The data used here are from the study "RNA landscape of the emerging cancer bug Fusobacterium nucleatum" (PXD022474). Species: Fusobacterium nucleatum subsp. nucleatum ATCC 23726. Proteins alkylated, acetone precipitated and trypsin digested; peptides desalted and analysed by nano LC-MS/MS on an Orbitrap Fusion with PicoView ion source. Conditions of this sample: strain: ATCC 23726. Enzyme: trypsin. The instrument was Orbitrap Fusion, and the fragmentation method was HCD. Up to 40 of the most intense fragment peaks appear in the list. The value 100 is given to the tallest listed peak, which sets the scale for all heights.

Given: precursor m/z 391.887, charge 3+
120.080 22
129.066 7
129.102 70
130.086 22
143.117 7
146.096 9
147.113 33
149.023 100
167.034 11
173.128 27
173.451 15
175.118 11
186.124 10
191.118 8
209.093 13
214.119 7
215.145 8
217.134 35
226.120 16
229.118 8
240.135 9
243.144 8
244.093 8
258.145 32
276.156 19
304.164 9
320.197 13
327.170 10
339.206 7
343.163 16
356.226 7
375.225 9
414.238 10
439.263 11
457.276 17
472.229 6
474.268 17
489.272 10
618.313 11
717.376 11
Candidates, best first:
1. TNKIVENVEK	99%
Modifications: none; Molecular formula: C50H88N14O18; Explained intensity: 40%; Cleavages seen: 6 of 9; From protein: Histidine ammonia-lyase 1 (hutH1, Q8RFC2); Position in protein: 500-509; Taxon: Fusobacterium nucleatum; Order taken from the database: T1-I4
Peak identities: 129.102 y1-18 | 147.113 y1 | 258.145 y2-18 | 130.086 y1-17 | 276.156 y2 | 457.276 b4 | 343.163 internal VEN | 618.313 y5 | 439.263 b4-18 | 717.376 y6 | 327.170 b3-17 | 489.272 y4 | 375.225 y3